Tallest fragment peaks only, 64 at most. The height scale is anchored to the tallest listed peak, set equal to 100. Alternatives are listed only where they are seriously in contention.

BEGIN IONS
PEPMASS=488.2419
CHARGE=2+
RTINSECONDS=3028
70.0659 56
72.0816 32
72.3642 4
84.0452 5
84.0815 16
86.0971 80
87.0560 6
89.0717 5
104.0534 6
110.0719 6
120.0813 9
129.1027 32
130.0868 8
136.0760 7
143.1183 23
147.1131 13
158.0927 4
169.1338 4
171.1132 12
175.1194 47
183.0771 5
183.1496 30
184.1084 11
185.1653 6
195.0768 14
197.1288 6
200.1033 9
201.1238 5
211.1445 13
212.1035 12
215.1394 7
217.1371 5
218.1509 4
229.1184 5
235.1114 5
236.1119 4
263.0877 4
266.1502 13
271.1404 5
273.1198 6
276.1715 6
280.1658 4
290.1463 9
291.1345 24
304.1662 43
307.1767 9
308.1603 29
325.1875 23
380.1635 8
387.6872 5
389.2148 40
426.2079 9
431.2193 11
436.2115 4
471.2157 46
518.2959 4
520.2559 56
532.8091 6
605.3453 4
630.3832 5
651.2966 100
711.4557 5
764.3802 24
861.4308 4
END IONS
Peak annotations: 175.1194 (y1 +R), 290.1463 (y2 +D), 389.2148 (y3 +V), 520.2559 (y4 +M), 651.2966 (y5 +M), 764.3802 (y6 +I), 861.4308 (y7 +P), 431.2193 (y7^2), 212.1035 (b2 +NP), 325.1875 (b3 +I), 158.0927 (y1-17), 273.1198 (y2-17), 195.0768 (b2-17), 307.1767 (b3-18), 308.1603 (b3-17), 87.0560 (a1), 184.1084 (a2), 183.1496 (int PI-28), 211.1445 (int PI), 263.0877 (int MM), 70.0659 (imm P), 72.0816 (imm V), 86.0971 (imm L/I), 104.0534 (imm M)
Sequence: NPIMMVDR
Estimated probability: 99%
Intensity explained: 61% | Cleavages seen: 7 of 7 | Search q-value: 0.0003 | Precursor neutral mass: 974.469 Da | Order not fixed by the main ion series: none

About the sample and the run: Sample organism: Segatella baroniae B14. Sample details: strain: B14; material: cells; medium: M2-B. Proteolysis was carried out with trypsin. Mass spectrometer: Q Exactive HF. Fragmentation method: HCD.